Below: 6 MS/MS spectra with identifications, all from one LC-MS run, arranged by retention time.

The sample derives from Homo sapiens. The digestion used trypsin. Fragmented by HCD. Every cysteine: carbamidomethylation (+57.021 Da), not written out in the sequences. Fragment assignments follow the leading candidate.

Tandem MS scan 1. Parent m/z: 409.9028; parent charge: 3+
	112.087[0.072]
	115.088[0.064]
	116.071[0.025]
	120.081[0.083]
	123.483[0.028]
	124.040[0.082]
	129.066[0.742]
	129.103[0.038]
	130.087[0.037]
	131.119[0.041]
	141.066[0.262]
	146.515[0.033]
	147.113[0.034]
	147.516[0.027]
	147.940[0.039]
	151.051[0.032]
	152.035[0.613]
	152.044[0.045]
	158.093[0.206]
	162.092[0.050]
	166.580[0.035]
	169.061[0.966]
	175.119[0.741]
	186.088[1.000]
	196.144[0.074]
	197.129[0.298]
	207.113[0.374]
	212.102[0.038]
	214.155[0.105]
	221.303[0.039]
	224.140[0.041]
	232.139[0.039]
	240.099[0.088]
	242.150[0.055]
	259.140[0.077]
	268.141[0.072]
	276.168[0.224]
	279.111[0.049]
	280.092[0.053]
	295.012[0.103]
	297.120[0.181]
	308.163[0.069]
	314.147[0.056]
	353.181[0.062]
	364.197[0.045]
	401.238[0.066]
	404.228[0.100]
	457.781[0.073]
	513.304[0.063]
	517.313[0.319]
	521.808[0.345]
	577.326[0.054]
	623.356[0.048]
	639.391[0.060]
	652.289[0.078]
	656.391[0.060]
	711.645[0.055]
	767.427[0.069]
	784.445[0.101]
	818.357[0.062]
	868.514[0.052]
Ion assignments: 175.119: y1 +R, 276.168: y2 +T, 404.228: y3 +Q, 517.313: y4 +L, 401.238: y6++ +QR, 457.781: y7++ +I, 521.808: y8++ +Q, 186.088: b2 +GQ, 314.147: b3 +Q, 259.140: y2-NH3, 656.391: y5-NH3, 784.445: y6-NH3, 577.326: y9-NH3++, 169.061: b2-NH3, 297.120: b3-NH3, 158.093: a2, 214.155: internal QI-CO, 242.150: internal QI, 112.087: R-NH3 immonium
Potential peptides: {"GQQIQRLQTR": "firm, 99%"}
Mods: none; Elemental formula: C50H90N20O16; Precursor neutral mass: 1226.687 Da

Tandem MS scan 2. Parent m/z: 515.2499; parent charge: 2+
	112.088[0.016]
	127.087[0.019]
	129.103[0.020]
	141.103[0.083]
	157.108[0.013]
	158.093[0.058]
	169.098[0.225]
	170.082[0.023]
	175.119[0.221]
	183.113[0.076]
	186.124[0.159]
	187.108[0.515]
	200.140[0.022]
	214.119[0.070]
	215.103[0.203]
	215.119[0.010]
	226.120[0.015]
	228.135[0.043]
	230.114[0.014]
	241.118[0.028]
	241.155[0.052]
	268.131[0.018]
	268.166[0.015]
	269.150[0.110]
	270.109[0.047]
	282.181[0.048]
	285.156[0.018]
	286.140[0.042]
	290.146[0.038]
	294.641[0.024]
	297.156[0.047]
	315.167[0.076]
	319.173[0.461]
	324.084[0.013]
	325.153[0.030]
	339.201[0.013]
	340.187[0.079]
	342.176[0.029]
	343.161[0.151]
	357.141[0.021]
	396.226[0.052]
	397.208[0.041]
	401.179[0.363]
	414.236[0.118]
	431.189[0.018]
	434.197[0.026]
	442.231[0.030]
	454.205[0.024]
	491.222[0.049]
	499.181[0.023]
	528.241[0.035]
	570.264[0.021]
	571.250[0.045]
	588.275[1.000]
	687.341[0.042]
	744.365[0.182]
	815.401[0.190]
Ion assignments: 175.119: y1 +R, 319.173: y3 +SG, 434.197: y4 +D, 491.222: y5 +G, 588.275: y6 +P, 294.641: y6++, 687.341: y7 +V, 744.365: y8 +G, 815.401: y9 +A, 215.103: b2 +N[+0.9840]V, 286.140: b3 +A, 343.161: b4 +G, 442.231: b5 +V, 157.108: y1-H2O, 158.093: y1-NH3, 570.264: y6-H2O, 571.250: y6-NH3, 268.131: b3-H2O, 325.153: b4-H2O, 187.108: a2, 315.167: a4, 414.236: a5, 228.135: internal VAG, 270.109: internal PGD, 357.141: internal PGDS, 112.088: R-NH3 immonium
Potential peptides: {"N[+0.9840]VAGVPGDSGR": "good, 90%"}
Mods: deamidation on N1; Elemental formula: C41H68N14O17; Precursor neutral mass: 1028.485 Da

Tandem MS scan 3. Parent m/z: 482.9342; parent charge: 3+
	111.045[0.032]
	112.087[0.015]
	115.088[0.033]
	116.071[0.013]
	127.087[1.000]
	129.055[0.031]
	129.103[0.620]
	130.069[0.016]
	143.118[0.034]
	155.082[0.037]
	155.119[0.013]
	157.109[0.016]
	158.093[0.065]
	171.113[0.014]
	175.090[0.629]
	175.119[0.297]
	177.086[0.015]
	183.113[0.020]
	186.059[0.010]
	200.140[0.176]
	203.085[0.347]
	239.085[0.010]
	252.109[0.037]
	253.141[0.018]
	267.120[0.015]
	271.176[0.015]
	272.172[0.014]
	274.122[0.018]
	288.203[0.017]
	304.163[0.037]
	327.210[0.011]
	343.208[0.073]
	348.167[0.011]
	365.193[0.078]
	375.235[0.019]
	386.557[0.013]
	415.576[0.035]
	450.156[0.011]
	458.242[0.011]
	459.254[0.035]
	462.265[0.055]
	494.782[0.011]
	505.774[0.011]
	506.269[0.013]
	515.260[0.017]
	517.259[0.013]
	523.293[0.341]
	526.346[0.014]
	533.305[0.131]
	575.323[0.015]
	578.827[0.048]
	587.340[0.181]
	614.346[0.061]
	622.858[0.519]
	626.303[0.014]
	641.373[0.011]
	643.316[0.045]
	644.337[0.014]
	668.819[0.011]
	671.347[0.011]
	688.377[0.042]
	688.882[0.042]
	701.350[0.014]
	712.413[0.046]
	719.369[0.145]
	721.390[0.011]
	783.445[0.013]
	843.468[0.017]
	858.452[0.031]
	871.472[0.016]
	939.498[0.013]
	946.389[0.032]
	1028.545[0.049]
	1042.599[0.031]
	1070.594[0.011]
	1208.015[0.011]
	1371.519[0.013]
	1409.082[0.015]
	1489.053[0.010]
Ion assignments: 175.119: y1 +R, 288.203: y2 +L, 375.235: y3 +S, 462.265: y4 +S, 533.305: y5 +A, 719.369: y7 +GE, 494.782: y9++ +LR, 523.293: y10++ +G, 587.340: y11++ +K, 622.858: y12++ +A, 415.576: y12+++, 688.377: y13++ +M, 459.254: y13+++, 203.085: b2 +AM, 274.122: b3 +A, 157.109: y1-H2O, 158.093: y1-NH3, 271.176: y2-NH3, 644.337: y6-H2O, 858.452: y8-NH3, 1028.545: y10-NH3, 578.827: y11-NH3++, 614.346: y12-NH3++, 175.090: a2, 143.118: internal GL-CO, 171.113: internal GL, 200.140: internal AK, 112.087: R-NH3 immonium, 688.882: y13++ 13C
Potential peptides: {"AMAKGLRGEASSLR": "firm, 99%"}
Mods: none; Elemental formula: C59H107N21O19S; Precursor neutral mass: 1445.781 Da

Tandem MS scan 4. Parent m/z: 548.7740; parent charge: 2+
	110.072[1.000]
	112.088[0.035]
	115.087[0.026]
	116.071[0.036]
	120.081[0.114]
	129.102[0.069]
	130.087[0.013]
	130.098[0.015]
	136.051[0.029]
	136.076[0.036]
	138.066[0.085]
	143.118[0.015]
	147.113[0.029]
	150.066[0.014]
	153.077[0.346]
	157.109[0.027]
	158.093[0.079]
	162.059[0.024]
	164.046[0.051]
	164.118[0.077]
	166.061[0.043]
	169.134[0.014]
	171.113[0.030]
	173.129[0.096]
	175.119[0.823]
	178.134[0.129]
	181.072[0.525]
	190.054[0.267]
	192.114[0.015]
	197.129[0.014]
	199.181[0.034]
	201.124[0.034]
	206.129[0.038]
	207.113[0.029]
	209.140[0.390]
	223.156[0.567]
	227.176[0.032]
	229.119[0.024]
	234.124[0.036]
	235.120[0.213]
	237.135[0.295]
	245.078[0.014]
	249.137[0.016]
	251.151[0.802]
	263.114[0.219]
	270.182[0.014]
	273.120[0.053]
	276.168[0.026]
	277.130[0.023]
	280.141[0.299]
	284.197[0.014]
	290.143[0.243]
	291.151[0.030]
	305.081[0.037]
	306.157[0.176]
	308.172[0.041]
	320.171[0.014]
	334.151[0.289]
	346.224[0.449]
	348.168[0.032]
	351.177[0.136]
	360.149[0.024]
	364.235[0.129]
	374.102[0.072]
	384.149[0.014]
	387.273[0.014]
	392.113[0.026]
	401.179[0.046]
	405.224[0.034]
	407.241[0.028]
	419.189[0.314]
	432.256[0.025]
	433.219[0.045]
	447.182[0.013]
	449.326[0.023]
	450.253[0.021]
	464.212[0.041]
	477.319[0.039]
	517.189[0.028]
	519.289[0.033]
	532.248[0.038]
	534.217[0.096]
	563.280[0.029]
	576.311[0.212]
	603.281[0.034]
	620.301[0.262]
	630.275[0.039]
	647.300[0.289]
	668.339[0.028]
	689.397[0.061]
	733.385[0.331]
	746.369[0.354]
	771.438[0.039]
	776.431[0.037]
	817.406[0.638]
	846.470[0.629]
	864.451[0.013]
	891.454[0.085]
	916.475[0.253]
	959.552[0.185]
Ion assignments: 175.119: y1 +R, 290.143: y2 +D, 419.189: y3 +E, 534.217: y4 +D, 647.300: y5 +L, 746.369: y6 +V, 817.406: y7 +A, 916.475: y8 +V, 181.072: b1 +[+43.0058]-H, 280.141: b2 +V, 351.177: b3 +A, 157.109: y1-H2O, 158.093: y1-NH3, 273.120: y2-NH3, 401.179: y3-H2O, 517.189: y4-NH3, 630.275: y5-NH3, 153.077: a1, 143.118: internal VA-CO, 171.113: internal VA, 201.124: internal LD-CO, 229.119: internal LD, 245.078: internal DE, 270.182: internal VAV, 284.197: internal AVL, 110.072: H immonium, 112.088: R-NH3 immonium
Potential peptides: {"[+43.0058]-HVAVLDEDR": "firm, 99%"}
Mods: carbamylation on the N-terminus; Elemental formula: C45H73N15O17; Precursor neutral mass: 1095.533 Da

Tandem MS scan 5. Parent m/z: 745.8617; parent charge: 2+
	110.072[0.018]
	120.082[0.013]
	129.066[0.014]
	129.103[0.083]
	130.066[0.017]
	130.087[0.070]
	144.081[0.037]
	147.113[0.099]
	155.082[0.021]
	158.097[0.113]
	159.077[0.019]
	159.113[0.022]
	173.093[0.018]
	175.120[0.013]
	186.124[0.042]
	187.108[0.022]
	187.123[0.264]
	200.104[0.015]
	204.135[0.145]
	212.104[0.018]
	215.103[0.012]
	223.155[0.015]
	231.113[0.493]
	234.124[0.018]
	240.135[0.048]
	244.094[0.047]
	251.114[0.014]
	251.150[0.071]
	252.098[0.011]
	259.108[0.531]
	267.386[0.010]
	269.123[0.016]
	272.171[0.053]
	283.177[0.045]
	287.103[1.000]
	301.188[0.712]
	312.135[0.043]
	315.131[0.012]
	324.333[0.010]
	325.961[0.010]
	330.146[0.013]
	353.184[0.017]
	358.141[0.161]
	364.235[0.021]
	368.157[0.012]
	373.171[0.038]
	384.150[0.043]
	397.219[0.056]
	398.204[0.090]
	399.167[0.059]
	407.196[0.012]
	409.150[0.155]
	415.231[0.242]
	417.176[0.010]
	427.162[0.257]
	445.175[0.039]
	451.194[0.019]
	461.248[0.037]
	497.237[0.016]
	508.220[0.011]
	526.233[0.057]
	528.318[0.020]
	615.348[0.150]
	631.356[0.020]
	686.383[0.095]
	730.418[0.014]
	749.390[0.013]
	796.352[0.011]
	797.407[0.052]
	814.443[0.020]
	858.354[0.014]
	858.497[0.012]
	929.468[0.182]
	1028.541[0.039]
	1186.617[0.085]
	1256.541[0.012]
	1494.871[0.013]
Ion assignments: 147.113: y1 +K, 204.135: y2 +G, 301.188: y3 +P, 415.231: y4 +N, 528.318: y5 +I, 615.348: y6 +S, 686.383: y7 +A, 814.443: y8 +Q, 929.468: y9 +D, 1028.541: y10 +V, 1186.617: y12 +AS, 129.103: y1-H2O, 130.087: y1-NH3, 186.124: y2-H2O, 187.108: y2-NH3, 283.177: y3-H2O, 397.219: y4-H2O, 398.204: y4-NH3, 287.103: b2-H2O, 358.141: b3-H2O, 445.175: b4-H2O, 155.082: internal PG, 159.077: internal AS, 200.104: internal QA, 212.104: internal NP, 215.103: internal VD, 244.094: internal DQ, 269.123: internal NPG, 315.131: internal DQA, 373.171: internal DASV, 120.082: F immonium
Potential peptides: {"[+42.0106]-FDASVDQASINPGK": "firm, 99%"}
Mods: acetylation on the N-terminus; Elemental formula: C64H99N17O24; Precursor neutral mass: 1489.709 Da

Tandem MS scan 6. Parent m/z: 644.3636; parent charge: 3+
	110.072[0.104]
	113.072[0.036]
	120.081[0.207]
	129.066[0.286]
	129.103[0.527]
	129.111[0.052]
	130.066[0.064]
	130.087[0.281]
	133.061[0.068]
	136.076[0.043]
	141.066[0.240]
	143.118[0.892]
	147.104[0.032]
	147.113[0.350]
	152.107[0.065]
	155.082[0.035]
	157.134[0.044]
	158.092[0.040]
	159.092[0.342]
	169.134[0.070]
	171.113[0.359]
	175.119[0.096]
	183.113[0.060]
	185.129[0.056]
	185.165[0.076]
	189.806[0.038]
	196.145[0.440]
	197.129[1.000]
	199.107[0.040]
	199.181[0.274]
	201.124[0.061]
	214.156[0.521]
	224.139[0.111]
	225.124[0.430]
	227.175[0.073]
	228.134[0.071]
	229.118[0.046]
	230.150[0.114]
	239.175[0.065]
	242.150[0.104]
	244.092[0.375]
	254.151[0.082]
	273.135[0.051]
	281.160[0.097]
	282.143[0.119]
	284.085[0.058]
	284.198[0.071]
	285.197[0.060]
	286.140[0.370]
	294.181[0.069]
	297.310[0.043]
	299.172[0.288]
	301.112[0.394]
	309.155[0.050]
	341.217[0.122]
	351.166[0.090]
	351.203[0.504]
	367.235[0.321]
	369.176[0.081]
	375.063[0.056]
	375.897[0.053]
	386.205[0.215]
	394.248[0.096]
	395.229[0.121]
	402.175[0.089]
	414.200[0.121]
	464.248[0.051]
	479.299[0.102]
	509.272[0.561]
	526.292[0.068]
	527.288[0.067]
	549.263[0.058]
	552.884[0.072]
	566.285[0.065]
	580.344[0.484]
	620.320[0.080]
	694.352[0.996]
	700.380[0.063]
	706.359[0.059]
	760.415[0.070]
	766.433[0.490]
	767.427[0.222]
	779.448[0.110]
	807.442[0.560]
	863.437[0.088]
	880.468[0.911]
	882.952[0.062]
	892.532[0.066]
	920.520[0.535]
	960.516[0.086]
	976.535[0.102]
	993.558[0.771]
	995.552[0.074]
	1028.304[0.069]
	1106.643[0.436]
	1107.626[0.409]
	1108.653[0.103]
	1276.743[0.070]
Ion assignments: 147.113: y1 +K, 294.181: y2 +F, 351.203: y3 +G, 479.299: y4 +K, 580.344: y5 +T, 766.433: y6 +W, 880.468: y7 +N, 993.558: y8 +L, 1106.643: y9 +L, 1276.743: y11 +GI, 760.415: y13++ +DQ, 242.150: b2 +QL, 299.172: b3 +G, 527.288: b5 +LD, 129.103: y1-H2O, 130.087: y1-NH3, 863.437: y7-NH3, 976.535: y8-NH3, 224.139: b2-H2O, 225.124: b2-NH3, 281.160: b3-H2O, 282.143: b3-NH3, 394.248: b4-H2O, 395.229: b4-NH3, 509.272: b5-H2O, 694.352: b7-H2O, 807.442: b8-H2O, 920.520: b9-H2O, 214.156: a2, 143.118: internal LG-CO, 171.113: internal LG, 199.181: internal IL-CO, 201.124: internal LD-CO, 227.175: internal IL, 228.134: internal LN, 229.118: internal LD, 230.150: internal TK, 244.092: internal DQ, 284.198: internal LGL, 286.140: internal GLD, 301.112: internal DQG, 341.217: internal LLN, 402.175: internal NWT, 414.200: internal GLDQ, 120.081: F immonium, 159.092: W immonium
Potential peptides: {"QLGLDQGILLNWTKGFK": "firm, 99%"}
Mods: none; Elemental formula: C90H143N23O24; Precursor neutral mass: 1930.069 Da